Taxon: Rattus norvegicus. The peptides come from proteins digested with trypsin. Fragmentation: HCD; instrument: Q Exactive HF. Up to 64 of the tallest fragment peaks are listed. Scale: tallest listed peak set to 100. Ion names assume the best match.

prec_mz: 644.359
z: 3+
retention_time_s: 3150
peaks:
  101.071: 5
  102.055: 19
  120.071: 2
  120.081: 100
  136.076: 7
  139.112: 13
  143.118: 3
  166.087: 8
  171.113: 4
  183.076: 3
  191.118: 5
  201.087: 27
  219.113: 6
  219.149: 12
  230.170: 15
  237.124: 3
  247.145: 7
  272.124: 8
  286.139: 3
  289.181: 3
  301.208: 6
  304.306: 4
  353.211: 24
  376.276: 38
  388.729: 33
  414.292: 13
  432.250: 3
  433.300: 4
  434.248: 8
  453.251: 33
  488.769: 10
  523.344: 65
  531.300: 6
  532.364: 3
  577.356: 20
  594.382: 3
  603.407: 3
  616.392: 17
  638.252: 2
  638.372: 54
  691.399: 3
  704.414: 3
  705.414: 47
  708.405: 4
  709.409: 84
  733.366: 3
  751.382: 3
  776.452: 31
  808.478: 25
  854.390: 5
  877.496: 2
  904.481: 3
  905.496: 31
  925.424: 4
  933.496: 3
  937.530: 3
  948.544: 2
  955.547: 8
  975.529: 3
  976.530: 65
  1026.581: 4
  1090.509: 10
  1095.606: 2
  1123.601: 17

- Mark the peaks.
  376.276 (y1 +K[+229.1629]), 523.344 (y2 +F), 638.372 (y3 +D), 709.409 (y4 +A), 808.478 (y5 +V), 955.547 (y6 +F), 1026.581 (y7 +A), 301.208 (b1 +[+229.1629]-A), 414.292 (b2 +L), 577.356 (b3 +Y), 705.414 (b4 +Q), 776.452 (b5 +A), 905.496 (b6 +E), 976.530 (b7 +A), 1123.601 (b8 +F), 691.399 (y4-H2O), 937.530 (y6-H2O), 877.496 (a6), 1095.606 (a8), 143.118 (int. VA-CO), 171.113 (int. VA), 183.076 (int. AE-H2O), 191.118 (int. AF-CO), 201.087 (int. AE), 219.113 (int. AF), 219.149 (int. FV-CO), 247.145 (int. FV), 272.124 (int. AEA), 286.139 (int. VAD), 101.071 (imm(Q)), 102.055 (imm(E)), 120.081 (imm(F)), 136.076 (imm(Y)), 230.170 (intact tag)

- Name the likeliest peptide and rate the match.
  [+229.1629]-ALYQAEAFVADFK[+229.1629], almost certain, 99%